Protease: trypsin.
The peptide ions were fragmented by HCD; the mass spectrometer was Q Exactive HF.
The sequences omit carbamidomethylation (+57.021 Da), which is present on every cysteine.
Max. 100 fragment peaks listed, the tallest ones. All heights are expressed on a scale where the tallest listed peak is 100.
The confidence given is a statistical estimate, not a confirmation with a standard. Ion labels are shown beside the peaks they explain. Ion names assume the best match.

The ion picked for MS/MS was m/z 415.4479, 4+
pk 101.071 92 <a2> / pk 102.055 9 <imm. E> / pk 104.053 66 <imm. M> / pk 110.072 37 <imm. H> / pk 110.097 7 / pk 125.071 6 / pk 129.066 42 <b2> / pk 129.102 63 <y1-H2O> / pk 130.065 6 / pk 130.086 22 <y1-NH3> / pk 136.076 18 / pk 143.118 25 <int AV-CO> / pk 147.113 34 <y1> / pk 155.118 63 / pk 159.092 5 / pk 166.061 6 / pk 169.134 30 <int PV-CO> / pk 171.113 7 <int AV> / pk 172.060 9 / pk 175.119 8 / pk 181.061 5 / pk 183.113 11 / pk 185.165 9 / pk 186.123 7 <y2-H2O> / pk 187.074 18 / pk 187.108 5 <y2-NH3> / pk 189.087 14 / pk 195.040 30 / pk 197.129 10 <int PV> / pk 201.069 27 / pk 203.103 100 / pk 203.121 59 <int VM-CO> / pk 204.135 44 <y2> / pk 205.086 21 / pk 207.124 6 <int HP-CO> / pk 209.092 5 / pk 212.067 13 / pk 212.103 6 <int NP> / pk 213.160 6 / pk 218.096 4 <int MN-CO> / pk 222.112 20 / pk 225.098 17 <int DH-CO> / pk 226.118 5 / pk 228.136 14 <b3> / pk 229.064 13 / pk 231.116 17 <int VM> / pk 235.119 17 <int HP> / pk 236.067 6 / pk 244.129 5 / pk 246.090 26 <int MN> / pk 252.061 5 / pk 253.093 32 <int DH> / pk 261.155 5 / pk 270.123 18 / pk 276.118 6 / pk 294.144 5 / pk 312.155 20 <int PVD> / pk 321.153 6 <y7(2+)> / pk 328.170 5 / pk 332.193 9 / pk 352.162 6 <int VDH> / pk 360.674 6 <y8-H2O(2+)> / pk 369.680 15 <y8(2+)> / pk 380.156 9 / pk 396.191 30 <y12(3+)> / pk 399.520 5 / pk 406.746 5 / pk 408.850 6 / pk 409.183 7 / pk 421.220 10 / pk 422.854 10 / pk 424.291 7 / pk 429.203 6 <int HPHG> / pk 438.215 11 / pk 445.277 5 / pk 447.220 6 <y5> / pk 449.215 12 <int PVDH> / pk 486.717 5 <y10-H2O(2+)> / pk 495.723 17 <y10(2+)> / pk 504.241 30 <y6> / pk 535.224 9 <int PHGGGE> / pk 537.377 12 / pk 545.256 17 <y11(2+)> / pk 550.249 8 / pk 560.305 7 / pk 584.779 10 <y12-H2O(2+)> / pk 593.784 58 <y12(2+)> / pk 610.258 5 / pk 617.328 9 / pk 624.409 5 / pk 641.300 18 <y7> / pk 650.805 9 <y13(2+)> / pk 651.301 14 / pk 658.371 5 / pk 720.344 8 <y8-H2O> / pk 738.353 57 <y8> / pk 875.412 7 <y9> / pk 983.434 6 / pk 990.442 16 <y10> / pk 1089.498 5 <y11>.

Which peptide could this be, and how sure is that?
GAVMNPVDHPHGGGEGK
Confidence: confident, 99%

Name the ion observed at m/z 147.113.
Ion: y1. m/z: 147.113. Corresponds to the last residue (K), charge 1+.

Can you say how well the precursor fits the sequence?
-0.4 ppm, based on a calculated m/z of 415.4480.

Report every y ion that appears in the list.
y1, y2, y5, y6, y7, y8, y9, y10, y11, y12 and y13.